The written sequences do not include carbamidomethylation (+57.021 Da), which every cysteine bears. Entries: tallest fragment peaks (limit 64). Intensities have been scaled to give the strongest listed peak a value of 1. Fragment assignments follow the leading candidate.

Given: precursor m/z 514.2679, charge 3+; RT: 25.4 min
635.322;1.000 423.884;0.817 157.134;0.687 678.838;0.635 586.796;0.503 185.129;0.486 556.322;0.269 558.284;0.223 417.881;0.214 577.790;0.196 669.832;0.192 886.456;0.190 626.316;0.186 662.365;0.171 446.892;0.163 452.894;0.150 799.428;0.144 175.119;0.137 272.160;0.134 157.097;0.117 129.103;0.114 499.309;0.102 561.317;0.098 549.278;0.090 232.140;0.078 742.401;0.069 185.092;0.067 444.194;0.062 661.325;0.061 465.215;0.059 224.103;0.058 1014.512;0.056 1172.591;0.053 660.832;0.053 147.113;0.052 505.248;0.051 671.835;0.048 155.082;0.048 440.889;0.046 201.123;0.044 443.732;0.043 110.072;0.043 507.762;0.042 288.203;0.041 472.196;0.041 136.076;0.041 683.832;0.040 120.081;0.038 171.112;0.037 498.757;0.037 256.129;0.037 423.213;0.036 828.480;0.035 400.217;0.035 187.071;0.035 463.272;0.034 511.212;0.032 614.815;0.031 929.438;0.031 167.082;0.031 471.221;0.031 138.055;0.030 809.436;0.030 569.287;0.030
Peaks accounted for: imm. H (110.072); internal PG (155.082); internal SP-CO (157.097); a2 (157.134); internal SP-H2O (167.082); y1 (175.119); internal SP (185.092); b2 (185.129); internal LS (201.123); internal PGT (256.129); b3 (272.160); y2 (288.203); y6^2+ (400.217); y11^3+ (423.884); y7^2+ (443.732); y12^3+ (452.894); internal PGTQS (471.221); y8-H2O^2+ (498.757); y8^2+ (507.762); y9-H2O^2+ (549.278); y9^2+ (558.284); y4 (561.317); y10-H2O^2+ (577.790); y10^2+ (586.796); y11-H2O^2+ (626.316); y11^2+ (635.322); y5 (662.365); y12-H2O^2+ (669.832); y12^2+ (678.838); y6 (799.428); y7 (886.456); y8 (1014.512); y10 (1172.591)
Proposed sequence: ALSPGTQSHTCLLR
Certainty: confident
Mods: only the fixed ones
Monoisotopic mass: 1539.7828 Da
Mass error: -0.6 ppm
Matched intensity: 77%
Cleavages seen: 11 of 13
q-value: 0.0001
Measured neutral mass: 1539.782 Da

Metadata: Experimental condition: run type: standard; material: synthetic tryptic peptide pool. The fragmentation method was HCD, and the measurements were made on Orbitrap Fusion ETD. Origin: chemical peptide synthesis.